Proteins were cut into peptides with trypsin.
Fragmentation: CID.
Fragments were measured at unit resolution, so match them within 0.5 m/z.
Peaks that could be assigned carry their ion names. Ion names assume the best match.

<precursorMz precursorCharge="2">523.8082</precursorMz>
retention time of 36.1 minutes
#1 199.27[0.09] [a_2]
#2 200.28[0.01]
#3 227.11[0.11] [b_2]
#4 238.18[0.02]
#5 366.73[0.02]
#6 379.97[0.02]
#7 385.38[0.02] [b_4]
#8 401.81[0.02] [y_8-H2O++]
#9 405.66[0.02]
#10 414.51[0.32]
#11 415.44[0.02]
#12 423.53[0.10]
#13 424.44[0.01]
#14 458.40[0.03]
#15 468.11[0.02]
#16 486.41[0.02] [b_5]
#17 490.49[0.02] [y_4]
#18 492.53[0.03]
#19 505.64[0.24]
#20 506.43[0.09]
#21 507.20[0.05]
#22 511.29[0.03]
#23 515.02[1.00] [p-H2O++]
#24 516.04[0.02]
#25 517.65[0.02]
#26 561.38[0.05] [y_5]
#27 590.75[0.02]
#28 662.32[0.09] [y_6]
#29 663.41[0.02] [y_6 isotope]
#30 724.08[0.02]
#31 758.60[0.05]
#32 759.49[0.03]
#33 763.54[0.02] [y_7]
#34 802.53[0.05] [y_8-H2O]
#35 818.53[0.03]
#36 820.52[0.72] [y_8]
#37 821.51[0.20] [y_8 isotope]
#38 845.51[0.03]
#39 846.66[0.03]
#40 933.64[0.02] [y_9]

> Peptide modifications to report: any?
No modifications to list.

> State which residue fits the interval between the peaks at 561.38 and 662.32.
gap=100.94; residue=threonine (T); residue mass=101.05

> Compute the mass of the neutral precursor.
Neutral mass = 2 × (m/z − 1.00728) = 1045.602 Da.

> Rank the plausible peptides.
LLGTTAETIK
Probability correct: 0.85
Next best: LIGTTAETIK (0.15)

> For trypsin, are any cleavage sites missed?
None present.